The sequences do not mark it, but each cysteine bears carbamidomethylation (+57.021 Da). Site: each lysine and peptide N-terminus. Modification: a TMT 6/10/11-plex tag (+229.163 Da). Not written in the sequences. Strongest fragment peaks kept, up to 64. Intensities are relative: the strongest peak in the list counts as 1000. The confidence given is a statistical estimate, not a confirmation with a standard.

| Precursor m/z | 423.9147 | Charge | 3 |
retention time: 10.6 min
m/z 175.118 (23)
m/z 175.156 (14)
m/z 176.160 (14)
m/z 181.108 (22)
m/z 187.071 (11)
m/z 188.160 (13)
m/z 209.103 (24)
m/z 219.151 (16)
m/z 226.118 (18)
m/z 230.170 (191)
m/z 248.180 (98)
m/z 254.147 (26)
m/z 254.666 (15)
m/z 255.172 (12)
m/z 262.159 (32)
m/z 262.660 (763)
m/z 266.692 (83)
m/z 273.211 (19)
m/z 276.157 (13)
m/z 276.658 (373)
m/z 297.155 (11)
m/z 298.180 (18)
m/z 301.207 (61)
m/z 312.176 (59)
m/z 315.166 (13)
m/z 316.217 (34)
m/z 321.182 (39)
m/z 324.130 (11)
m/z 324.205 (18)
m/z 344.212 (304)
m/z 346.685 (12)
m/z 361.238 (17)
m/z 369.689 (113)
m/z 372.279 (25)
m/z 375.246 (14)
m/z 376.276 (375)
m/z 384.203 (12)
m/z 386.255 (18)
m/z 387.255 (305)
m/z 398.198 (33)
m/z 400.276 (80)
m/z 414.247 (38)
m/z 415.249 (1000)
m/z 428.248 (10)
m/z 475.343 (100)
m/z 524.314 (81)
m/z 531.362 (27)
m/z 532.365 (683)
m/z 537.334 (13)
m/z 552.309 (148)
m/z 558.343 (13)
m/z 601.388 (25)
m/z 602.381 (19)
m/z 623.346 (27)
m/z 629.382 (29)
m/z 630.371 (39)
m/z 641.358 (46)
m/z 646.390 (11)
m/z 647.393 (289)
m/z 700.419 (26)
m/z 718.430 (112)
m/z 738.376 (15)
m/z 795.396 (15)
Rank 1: NAHAN(deam)GVK
Estimated probability: 99%
Monoisotopic mass: 1268.7243 Da
Share of listed intensity explained: 72%
Backbone bonds with an ion: 7 of 7
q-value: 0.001
Measured neutral mass: 1268.722 Da
Matched peaks: y1 = 376.276; y2 = 475.343; y3 = 532.365; y4 = 647.393; y5 = 718.430; y6²⁺ = 428.248; b1 = 344.212; b2 = 415.249; b3 = 552.309; b3²⁺ = 276.658; b4 = 623.346; b4²⁺ = 312.176; b5 = 738.376; b5²⁺ = 369.689; b6 = 795.396; b6²⁺ = 398.198; y4-H2O = 629.382; y4-NH3 = 630.371; a1 = 316.217; a2 = 387.255; a3 = 524.314; int AH-CO = 181.108; int AN(deam) = 187.071; int AH = 209.103; int HAN(deam) = 324.130; intact tag = 230.170

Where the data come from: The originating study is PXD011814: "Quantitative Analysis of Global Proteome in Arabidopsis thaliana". The origin of the sample is Arabidopsis thaliana. Quantitative proteomics of Arabidopsis thaliana seedlings comparing the gr1 mutant with wild type. Samples were TMT 6-plex labelled, pooled and fractionated by high pH reverse-phase HPLC, so each run is one fraction of the mixed sample. The sample: material: seedling. The protein sample was treated with trypsin for digestion. Mass spectrometer: Q Exactive. Fragmentation method: HCD.